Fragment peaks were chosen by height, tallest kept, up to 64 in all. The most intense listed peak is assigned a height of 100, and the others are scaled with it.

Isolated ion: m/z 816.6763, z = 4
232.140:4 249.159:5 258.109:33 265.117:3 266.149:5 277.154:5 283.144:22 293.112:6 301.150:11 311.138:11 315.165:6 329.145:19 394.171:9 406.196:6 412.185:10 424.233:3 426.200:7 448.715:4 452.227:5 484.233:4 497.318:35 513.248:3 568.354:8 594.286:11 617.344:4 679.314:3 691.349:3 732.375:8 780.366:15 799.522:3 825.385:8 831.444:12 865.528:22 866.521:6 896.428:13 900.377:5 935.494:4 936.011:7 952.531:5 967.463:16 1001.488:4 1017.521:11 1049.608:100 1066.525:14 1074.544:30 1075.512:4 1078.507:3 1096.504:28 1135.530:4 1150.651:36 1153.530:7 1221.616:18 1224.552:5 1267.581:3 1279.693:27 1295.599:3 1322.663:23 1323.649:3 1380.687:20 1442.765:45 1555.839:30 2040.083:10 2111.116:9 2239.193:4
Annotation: 249.159 -> y4++, 258.109 -> b3, 265.117 -> int YE-CO, 266.149 -> int APP, 277.154 -> int LY, 293.112 -> int YE, 301.150 -> a4, 311.138 -> b4-H2O, 315.165 -> int SNI, 329.145 -> b4, 406.196 -> int LYE, 426.200 -> b5, 452.227 -> int PPAW, 497.318 -> y4, 568.354 -> y5, 594.286 -> b7, 780.366 -> b8, 865.528 -> y8, 935.494 -> y17++, 1049.608 -> y10, 1135.530 -> b12-H2O, 1150.651 -> y11, 1153.530 -> b12, 1224.552 -> b13, 1279.693 -> y12, 1295.599 -> b14, 1442.765 -> y13, 1555.839 -> y14, 2040.083 -> y19, 2111.116 -> y20, 2239.193 -> y21
Putative peptide: AADAPPAWSSAQAAVSNILYETPSPSLAPPKR 0.99
Modified residues: none
Intensity explained: 61%
Backbone bonds with an ion: 18 of 31
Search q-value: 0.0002
Protein match: ACT domain-containing protein (SMACR_02388, A0A8S8ZRP7)
Location: 49-80
Observed mass: 3262.676 Da
Residues the ladder does not order: A1-D3, P6-A7, S9-A11, S16-I18, P23-S24, P25-L27, P29-R32

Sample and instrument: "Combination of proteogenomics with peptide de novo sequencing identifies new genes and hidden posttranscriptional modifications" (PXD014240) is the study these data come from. Organism of origin: Sordaria macrospora. Conditions of this sample: strain: R19027 (wild type); genotype: wild type; genome: PRJNA391581; material: mycelium; time: 7 days; medium: BMM liquid medium; method: trypsin digestion, pH 8. Proteins were cut into peptides with trypsin.